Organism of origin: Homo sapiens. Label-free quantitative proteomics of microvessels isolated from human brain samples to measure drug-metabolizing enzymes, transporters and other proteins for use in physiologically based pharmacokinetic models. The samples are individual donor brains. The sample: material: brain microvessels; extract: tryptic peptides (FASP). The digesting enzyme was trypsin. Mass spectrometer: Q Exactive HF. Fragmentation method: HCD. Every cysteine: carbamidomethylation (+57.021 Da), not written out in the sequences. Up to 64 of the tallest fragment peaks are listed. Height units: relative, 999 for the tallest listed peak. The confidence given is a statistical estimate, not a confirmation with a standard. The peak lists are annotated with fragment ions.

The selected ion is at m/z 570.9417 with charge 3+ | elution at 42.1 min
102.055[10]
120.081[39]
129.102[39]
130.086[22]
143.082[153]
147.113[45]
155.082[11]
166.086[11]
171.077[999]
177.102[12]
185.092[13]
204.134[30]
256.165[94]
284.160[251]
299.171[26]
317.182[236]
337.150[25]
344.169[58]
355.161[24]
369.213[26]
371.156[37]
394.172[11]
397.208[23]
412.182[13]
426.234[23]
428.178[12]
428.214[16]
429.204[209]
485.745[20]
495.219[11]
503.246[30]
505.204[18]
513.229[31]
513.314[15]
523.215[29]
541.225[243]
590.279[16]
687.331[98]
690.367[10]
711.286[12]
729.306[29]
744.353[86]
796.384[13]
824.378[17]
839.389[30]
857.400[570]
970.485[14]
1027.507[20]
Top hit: unidentified